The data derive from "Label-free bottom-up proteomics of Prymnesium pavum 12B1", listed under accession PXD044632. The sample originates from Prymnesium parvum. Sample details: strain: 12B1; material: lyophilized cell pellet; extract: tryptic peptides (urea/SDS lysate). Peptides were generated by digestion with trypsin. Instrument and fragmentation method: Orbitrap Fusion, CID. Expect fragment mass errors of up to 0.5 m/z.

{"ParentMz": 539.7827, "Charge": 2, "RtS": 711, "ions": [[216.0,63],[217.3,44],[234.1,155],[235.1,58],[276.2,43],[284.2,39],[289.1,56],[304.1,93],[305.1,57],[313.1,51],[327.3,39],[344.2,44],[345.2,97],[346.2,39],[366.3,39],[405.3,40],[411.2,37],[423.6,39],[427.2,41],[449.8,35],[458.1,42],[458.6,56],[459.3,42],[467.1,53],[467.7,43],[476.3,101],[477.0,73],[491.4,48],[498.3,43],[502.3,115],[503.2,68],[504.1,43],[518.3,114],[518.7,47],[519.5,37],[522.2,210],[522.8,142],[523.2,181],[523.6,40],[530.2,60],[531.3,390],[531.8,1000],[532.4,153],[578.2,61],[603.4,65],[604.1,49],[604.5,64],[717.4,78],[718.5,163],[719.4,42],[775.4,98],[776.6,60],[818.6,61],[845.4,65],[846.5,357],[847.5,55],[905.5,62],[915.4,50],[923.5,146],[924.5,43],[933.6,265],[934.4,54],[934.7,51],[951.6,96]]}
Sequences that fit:
- RFPTTNQSK (prob. 99%)
Backbone bonds with an ion: 5 of 8
Annotation: y2 (234.1), a2 (276.2), b2 (304.1), y3-H2O (344.2), y3-NH3 (345.2), y4 (476.3), b4 (502.3), b5 (603.4), b6 (717.4), y7 (775.4), y7 iso1 (776.6), b7 (845.4), y8-NH3 (905.5), b8-NH3 (915.4)